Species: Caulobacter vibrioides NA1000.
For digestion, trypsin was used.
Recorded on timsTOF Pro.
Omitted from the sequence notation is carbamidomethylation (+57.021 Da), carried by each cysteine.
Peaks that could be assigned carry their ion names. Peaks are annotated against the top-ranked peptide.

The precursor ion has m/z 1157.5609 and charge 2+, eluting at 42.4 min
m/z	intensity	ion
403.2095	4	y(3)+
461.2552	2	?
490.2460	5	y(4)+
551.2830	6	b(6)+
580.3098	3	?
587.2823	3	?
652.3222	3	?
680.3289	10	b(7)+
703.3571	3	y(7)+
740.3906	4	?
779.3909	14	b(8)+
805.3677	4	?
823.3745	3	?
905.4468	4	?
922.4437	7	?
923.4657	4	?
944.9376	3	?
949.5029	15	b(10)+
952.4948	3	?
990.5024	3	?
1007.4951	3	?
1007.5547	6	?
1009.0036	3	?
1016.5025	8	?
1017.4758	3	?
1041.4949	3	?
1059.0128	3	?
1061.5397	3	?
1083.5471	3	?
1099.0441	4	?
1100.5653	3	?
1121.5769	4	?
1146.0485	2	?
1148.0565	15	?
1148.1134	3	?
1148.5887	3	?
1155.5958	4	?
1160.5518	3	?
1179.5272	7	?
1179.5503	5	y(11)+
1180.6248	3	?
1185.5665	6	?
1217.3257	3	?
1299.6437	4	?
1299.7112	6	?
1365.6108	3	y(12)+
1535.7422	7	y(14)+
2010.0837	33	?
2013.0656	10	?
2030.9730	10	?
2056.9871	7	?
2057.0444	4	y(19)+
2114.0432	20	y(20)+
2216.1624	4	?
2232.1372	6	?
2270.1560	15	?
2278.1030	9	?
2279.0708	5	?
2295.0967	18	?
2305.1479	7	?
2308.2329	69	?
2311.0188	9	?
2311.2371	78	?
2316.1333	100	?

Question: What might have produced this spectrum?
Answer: AEGPPVEVGIWYPTDAAASPMR
Estimated confidence: 99%

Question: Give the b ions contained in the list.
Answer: b6, b7, b8 and b10.

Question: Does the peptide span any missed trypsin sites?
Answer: The peptide contains none.

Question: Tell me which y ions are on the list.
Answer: y3, y4, y7, y11, y12, y14, y19 and y20.

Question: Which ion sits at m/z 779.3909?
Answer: The ion b(8)+ gives the peak at m/z 779.3909; it corresponds to the first 8 residues (AEGPPVEV), charge 1+.